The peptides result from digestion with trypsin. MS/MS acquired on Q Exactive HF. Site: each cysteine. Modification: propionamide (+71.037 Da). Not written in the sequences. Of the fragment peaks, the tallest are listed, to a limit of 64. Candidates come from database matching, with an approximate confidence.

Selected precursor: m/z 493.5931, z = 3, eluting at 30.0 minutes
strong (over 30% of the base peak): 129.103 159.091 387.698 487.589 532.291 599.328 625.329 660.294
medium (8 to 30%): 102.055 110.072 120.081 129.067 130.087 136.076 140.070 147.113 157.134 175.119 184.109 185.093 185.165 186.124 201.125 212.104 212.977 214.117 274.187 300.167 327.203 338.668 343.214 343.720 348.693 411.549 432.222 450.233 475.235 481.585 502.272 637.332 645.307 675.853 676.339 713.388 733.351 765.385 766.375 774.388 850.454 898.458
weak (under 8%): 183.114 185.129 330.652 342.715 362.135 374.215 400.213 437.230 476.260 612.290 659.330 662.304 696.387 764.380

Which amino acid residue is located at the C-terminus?
Arginine, R.

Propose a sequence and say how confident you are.
QTWGRPGPPQQAR, probability 99%

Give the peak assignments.
175.119 = y1, 374.215 = y3, 502.272 = y4, 599.328 = y5, 300.167 = y5++, 696.387 = y6, 348.693 = y6++, 850.454 = y8, 532.291 = y10++, 625.329 = y11++, 675.853 = y12++, 212.104 = b2-H2O, 612.290 = b5-NH3, 765.385 = b7-H2O, 487.589 = precursor-H2O+++, 159.091 = imm W

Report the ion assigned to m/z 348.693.
The m/z 348.693 peak is y6++, meaning the last 6 residues (PPQQAR), charge 2+.

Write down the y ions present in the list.
y1, y3, y4, y5, y6, y8, y10, y11 and y12.